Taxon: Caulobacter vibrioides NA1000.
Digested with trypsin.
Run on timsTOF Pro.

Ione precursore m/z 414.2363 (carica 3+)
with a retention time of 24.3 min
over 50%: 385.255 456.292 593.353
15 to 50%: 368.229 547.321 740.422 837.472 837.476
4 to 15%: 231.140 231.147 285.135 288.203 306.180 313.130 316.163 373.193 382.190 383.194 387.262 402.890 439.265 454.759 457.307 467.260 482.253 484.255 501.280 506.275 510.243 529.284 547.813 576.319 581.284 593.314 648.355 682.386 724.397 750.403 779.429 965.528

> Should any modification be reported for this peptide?
No, none to report.

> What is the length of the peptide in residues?
Length: 11 residues.

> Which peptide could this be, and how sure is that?
FKGAPFHAPLR
Confidence in the match: 0.99

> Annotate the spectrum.
y2 288.203, y3 385.255, y4 456.292, y5 593.353, y6 740.422, y7 837.472, y8++ 454.759, y9 965.528, y10++ 547.321, b5 501.280, b6 648.355, y3-NH3 368.229, y4-NH3 439.265, y5-NH3 576.319, b3-NH3 316.163, b5-NH3 484.255, int. FH 285.135, int. PFH 382.190

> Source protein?
Probable glycine dehydrogenase (decarboxylating) subunit 2 (gcvPB, Q9A354), residues 488 to 498.